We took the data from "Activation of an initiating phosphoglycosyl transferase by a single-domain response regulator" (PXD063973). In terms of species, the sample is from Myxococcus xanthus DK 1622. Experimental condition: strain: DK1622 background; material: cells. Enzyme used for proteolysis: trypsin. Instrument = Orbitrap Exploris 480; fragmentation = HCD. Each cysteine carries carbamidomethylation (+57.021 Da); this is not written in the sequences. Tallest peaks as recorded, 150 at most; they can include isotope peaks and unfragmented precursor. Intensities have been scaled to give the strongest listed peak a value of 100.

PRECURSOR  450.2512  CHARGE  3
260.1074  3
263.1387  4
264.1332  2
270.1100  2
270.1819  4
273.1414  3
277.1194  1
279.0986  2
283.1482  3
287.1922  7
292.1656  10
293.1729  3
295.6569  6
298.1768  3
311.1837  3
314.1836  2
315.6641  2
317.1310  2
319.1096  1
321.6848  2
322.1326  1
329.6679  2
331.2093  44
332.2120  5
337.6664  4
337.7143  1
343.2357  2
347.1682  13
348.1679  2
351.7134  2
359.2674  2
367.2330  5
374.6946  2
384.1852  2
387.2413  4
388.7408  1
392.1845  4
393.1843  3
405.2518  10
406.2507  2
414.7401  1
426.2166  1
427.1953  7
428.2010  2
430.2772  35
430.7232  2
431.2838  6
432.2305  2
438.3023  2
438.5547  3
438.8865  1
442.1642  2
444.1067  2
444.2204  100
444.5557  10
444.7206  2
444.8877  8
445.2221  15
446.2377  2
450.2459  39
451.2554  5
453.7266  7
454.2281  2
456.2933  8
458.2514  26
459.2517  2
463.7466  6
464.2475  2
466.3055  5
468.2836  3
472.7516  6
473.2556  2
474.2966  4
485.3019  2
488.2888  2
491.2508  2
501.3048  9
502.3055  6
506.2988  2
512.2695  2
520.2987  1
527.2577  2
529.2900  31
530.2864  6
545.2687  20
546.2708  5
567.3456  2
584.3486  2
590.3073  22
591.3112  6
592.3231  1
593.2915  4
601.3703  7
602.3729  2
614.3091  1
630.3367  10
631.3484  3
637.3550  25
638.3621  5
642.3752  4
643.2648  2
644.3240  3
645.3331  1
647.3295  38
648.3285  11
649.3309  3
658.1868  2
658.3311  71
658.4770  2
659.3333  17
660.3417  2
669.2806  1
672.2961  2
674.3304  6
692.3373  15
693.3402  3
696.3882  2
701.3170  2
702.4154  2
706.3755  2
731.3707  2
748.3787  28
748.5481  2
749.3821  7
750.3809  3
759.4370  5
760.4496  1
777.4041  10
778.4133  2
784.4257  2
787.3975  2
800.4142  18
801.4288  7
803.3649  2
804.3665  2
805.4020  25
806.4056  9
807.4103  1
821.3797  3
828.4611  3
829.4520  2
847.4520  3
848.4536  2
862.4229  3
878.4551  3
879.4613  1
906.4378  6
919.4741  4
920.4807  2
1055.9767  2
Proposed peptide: YKLPVTGCVVGR, 0.99
Modifications: only the fixed ones
Formula: C60H101N17O16S
Calculated monoisotopic mass: 1347.7333 Da
Error: -1.1 ppm
Bond coverage: 8 of 11
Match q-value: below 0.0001
Protein match: FHA domain protein (MXAN_3203, Q1D7G9)
Protein positions: 191-202
Species: Myxococcus xanthus
Neutral mass: 1347.732 Da
Residues the ladder does not order: Y1-K2, V10-R12
Labelled peaks:
331.2093	y3
430.2772	y4
590.3073	y5
295.6569	y5 2+
647.3295	y6
748.3787	y7
374.6946	y7 2+
847.4520	y8
472.7516	y9 2+
529.2900	y10 2+
292.1656	b2
405.2518	b3
601.3703	b5
702.4154	b6
351.7134	b6 2+
759.4370	b7
919.4741	b8
314.1836	y3-NH3
463.7466	y9-H2O 2+
387.2413	b3-H2O
584.3486	b5-NH3
298.1768	PVT internal
319.1096	TGC internal
332.2120	y3 iso1
431.2838	y4 iso1
464.2475	y9-H2O 2+ iso1
473.2556	y9 2+ iso1
591.3112	y5 iso1
602.3729	b5 iso1
648.3285	y6 iso1
649.3309	y6 iso2
749.3821	y7 iso1
750.3809	y7 iso2
848.4536	y8 iso1
920.4807	b8 iso1
Likely also present: RGPFAEFTPGDR/3 at m/z 450.56, with b3 311.1837, y3 347.1682, y4 444.2204, b4 458.2514, y5 545.2687, b6 658.3311, y6 692.3373, b7 805.4020, y7 821.3797